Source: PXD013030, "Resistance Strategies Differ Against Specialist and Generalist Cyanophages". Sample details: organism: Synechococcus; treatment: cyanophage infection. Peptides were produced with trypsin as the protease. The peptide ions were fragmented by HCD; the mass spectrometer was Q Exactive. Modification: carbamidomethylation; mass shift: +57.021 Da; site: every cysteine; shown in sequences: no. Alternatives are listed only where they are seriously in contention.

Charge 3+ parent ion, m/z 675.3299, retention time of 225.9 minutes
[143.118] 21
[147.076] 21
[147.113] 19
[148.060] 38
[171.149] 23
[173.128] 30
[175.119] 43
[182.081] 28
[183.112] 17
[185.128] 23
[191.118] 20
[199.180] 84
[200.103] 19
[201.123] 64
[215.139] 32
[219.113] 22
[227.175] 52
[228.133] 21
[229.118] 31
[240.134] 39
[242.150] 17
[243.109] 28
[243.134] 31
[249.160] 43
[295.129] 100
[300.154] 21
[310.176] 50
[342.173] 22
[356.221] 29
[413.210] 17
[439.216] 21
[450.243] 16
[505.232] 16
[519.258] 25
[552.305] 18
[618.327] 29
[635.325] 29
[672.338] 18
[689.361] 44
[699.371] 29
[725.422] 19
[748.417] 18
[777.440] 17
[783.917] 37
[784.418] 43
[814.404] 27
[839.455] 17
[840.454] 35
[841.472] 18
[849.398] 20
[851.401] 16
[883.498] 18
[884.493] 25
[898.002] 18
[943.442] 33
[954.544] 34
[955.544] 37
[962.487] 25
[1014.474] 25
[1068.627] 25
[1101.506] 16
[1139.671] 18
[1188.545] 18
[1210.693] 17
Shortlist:
1. YINQVAFSSAEDFLEKY (65%)
2. YINQVAFSSAEDFIEKY (30%)
Labelled peaks (best match):
  310.18 y(2)
  689.36 b(6)
  249.16 a(2)
  943.44 y(7)
  699.37 y(5)
  618.33 b(5)
  182.08 y(1)
  814.40 y(6)
  519.26 b(4)
  1014.47 y(8)
  439.22 y(3)
  147.08 y(2)-NH3 2+
  552.31 y(4)
  672.34 b(6)-NH3
  1188.55 y(10)
  1101.51 y(9)
  505.23 internal EDFL